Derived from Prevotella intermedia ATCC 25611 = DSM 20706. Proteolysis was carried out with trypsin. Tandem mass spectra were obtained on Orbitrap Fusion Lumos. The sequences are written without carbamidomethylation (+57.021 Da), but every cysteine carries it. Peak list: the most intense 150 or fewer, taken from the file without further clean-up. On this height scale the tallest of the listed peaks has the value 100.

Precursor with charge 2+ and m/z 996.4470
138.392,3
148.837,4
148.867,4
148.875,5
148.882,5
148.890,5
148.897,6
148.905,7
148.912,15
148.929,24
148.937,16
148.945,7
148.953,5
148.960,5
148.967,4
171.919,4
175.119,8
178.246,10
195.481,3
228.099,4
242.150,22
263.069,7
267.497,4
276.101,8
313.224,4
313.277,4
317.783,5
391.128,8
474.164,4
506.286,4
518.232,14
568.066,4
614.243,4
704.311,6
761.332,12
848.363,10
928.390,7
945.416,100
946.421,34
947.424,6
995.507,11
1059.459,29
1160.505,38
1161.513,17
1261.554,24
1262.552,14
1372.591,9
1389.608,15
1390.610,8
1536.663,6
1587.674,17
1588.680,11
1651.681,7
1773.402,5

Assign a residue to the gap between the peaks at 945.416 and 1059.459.
Observed difference: 114.043. Matching residue: asparagine (N). Residue mass: 114.043.

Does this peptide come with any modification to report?
Yep: oxidation on M6.

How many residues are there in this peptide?
18 residues.

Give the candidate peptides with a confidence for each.
GAIVDM(+15.99)QTTNPSGWNNDR
How sure: 0.99

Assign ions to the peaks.
175.119 is y1, 242.150 is b3, 263.069 is int DM(+15.99), 276.101 is int M(+15.99)Q, 391.128 is int DM(+15.99)Q, 518.232 is y4, 704.311 is y5, 761.332 is y6, 848.363 is y7, 928.390 is y8-NH3, 945.416 is y8, 946.421 is y8 13C, 947.424 is y8 13C2, 1059.459 is y9, 1160.505 is y10, 1161.513 is y10 13C, 1261.554 is y11, 1262.552 is y11 13C, 1372.591 is y12-NH3, 1389.608 is y12, 1390.610 is y12 13C, 1587.674 is y14-CH4SO, 1588.680 is y14-CH4SO 13C, 1651.681 is y14

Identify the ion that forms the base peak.
You are looking at y8 at m/z 945.416, which corresponds to the last 8 residues (PSGWNNDR), charge 1+.

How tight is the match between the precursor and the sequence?
Calc. m/z 996.4474, error -0.4 ppm.

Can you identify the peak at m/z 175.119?
At m/z 175.119 the ion is y1, which denotes the last residue (R), charge 1+.

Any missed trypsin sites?
No missed sites.